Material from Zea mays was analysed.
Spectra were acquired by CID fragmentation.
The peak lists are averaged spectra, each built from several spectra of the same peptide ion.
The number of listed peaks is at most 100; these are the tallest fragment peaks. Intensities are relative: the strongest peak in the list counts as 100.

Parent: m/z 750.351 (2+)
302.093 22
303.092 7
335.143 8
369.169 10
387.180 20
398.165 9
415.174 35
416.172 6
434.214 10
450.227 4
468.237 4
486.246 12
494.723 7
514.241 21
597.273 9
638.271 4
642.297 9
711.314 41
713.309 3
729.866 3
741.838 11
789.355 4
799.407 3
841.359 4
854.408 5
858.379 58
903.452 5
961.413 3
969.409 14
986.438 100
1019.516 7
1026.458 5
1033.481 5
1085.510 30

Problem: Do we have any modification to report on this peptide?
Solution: Yes, as follows: carbamidomethylation on C11.

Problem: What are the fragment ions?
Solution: 335.143 is y2, 434.214 is y3, 597.273 is y4, 711.314 is y5, 858.379 is y6, 986.438 is y7, 1085.510 is y8, 302.093 is b3, 415.174 is b4, 514.241 is b5, 642.297 is b6, 789.355 is b7, 841.359 is y6-NH3, 969.409 is y7-NH3, 387.180 is a4, 486.246 is a5, 741.838 is precursor-NH3++, 303.092 is b3 iso1, 416.172 is b4 iso1

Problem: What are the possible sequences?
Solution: EGDLVQFNYVC[Carbamidomethyl]R
Conf.: near certain
Alternatives: none in contention

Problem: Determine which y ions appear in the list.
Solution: y2, y3, y4, y5, y6, y7 and y8.